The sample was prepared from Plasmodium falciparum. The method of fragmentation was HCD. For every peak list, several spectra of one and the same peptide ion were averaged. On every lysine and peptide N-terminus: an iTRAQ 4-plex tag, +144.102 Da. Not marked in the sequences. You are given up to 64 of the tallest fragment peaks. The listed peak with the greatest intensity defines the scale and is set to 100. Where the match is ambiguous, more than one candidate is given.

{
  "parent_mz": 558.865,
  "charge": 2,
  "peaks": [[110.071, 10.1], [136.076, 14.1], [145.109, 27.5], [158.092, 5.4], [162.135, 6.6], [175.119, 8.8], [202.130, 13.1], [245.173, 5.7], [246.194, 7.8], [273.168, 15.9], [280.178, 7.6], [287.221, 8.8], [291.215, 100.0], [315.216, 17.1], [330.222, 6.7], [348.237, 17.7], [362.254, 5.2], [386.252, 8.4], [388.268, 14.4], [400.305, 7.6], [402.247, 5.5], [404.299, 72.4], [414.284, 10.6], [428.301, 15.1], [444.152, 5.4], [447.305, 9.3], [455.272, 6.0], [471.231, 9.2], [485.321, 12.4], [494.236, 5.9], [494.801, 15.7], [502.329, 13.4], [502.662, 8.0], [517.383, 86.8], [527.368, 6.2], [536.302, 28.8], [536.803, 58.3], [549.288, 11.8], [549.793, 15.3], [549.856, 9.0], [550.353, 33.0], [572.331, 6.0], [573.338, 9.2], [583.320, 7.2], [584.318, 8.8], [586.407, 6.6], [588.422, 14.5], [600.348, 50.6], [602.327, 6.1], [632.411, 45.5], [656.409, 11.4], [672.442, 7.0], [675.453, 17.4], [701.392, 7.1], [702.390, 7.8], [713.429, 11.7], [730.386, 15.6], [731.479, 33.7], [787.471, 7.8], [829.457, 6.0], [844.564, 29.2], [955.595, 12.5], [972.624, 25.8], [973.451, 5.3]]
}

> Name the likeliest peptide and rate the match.
QIVDLLK (confidence 0.99)

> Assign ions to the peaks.
mz,ion
291.215,y1
517.383,y3
404.299,y2
600.348,b4
632.411,y4
731.479,y5
550.353,p-NH3++
844.564,y6
145.109,tag ion
273.168,b1
485.321,b3
713.429,b5
549.856,p-H2O++
386.252,b2
583.320,b4-NH3
245.173,a1

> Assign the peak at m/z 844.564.
The peak at m/z 844.564 is y6: the last 6 residues (IVDLLK), charge 1+.